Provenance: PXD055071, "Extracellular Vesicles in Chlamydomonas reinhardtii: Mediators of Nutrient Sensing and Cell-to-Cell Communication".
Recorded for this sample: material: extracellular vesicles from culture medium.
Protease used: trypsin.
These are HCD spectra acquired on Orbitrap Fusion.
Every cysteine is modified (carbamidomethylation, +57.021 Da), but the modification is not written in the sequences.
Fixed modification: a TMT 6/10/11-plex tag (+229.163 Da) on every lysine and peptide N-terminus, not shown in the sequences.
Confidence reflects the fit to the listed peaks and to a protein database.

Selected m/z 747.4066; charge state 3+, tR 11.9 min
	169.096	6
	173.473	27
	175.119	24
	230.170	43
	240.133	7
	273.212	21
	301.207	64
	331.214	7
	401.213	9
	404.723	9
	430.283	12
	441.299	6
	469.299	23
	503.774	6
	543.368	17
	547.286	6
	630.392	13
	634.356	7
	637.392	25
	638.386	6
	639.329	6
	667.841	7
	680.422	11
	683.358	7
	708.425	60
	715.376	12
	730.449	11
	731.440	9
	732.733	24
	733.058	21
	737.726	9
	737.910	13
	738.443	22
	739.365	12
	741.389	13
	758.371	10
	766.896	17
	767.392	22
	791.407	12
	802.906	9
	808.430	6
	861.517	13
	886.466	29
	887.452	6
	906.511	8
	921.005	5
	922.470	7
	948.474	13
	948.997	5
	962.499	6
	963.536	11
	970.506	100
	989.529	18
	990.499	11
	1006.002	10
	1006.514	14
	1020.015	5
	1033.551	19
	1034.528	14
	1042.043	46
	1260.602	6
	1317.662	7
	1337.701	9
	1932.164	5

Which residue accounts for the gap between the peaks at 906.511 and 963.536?
Observed 57.025, residue mass 57.021, matched to glycine (G).

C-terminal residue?
R, that is, arginine.

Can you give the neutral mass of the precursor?
2239.198 Da, which is the difference m/z − 1.00728 multiplied by 3.

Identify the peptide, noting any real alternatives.
APAPAAPTGPSSPTPGPRPER, probability 99%

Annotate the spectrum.
y20++ = 970.506 | b1+ = 301.207 | b6+ = 708.425 | tag ion = 230.170 | y18++ = 886.466 | b5+ = 637.392 | y1+ = 175.119 | b3+ = 469.299 | y15++ iso1 = 767.392 | a1+ = 273.212 | b20++ = 1033.551 | y9-NH3+ = 989.529 | y15++ = 766.896 | prec-H2O+++ = 741.389 | y7-NH3+ = 791.407 | b9+ = 963.536 | y15-NH3++ = 758.371 | y3+ = 401.213 | y7++ = 404.723 | b8+ = 906.511 | y13-NH3+ = 1317.662 | y13++ = 667.841 | internal-APA = 240.133 | internal-PA = 169.096 | y9++ = 503.774 | y12++ = 639.329 | a3+ = 441.299 | y7+ = 808.430 | y10++ = 547.286

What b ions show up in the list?
b1, b3, b5, b6, b8, b9 and b20.